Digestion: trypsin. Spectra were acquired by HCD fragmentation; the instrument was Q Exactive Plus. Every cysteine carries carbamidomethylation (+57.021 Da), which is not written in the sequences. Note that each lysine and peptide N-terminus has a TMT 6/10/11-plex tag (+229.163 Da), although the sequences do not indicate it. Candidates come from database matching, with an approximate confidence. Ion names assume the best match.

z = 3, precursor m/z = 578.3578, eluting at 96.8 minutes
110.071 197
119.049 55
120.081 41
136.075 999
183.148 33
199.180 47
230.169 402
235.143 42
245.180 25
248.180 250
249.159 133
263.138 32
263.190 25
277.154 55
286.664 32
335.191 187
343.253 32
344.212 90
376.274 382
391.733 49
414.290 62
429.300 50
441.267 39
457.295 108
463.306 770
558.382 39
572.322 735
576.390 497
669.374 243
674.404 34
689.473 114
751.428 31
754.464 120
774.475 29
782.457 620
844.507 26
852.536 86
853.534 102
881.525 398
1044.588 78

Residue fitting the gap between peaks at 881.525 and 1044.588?
A residue mass of 163.063, that of tyrosine (Y), matches the observed gap of 163.063.

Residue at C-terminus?
Lysine, symbol K.

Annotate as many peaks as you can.
376.274: y1 | 463.306: y2 | 576.390: y3 | 689.473: y4 | 852.536: y5 | 344.212: b1 | 457.295: b2 | 572.322: b3 | 669.374: b4 | 782.457: b5 | 881.525: b6 | 1044.588: b7 | 558.382: y3-H2O | 429.300: a2 | 754.464: a5 | 853.534: a6 | 235.143: int. VY-CO | 249.159: int. YL-CO | 263.138: int. VY | 277.154: int. YL | 136.075: imm. Y | 230.169: tag ion

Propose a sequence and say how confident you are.
NLDPLVYLLSK
Match confidence: 99%